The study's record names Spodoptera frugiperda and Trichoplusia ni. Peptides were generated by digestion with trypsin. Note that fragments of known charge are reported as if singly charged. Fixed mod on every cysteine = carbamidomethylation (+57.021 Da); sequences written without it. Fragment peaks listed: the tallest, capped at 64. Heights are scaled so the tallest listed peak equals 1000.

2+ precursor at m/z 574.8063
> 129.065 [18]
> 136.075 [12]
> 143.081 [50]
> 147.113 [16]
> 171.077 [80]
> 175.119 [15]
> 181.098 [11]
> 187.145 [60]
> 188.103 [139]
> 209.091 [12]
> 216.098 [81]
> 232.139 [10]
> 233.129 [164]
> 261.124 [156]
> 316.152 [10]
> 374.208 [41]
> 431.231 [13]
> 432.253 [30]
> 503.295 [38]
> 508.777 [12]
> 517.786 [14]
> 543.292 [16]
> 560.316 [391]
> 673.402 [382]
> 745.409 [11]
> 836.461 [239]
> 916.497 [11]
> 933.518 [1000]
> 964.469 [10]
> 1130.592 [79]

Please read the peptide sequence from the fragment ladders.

The precursor has m/z 574.8063 and charge 2+, which gives a neutral mass of 1147.598 Da.

y ions in order from the C-terminus, measured from water plus a proton (19.018):
y1 175.119: +156.101 = R
y2 232.139: +57.020 = G
y4 432.253: +200.114 = possibly L/I + S, or T + V
y5 503.295: +71.042 = A
y6 560.316: +57.021 = G
y7 673.402: +113.086 = L/I
y8 836.461: +163.059 = Y
y9 933.518: +97.057 = P
Gap from the last y ion to MH+: 215.09 = possibly N + T, or Q + S

From these steps alone: (215.09 Da)PYLGA(200.114 Da)GR. Leu and Ile weigh the same, so both are written L.

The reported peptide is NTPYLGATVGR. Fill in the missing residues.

215.09: NT, 215.091 by calculation
200.114: TV, 200.116 by calculation
Whole peptide: calculated 1147.599 Da, measured 1147.598.

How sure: confident, 99%
Ions assigned: 175.12 = y1+ +R | 232.14 = y2+ +G | 432.25 = y4+ +TV | 503.30 = y5+ +A | 560.32 = y6+ +G | 673.40 = y7+ +L | 836.46 = y8+ +Y | 933.52 = y9+ +P | 517.79 = y10++ +T | 216.10 = b2+ +NT | 543.29 = y6-NH3+ | 916.50 = y9-NH3+ | 508.78 = y10-H2O++ | 188.10 = a2+ | 129.07 = int(GA) | 233.13 = int(PY-CO) | 261.12 = int(PY) | 374.21 = int(PYL) | 431.23 = int(PYLG) | 136.08 = imm Y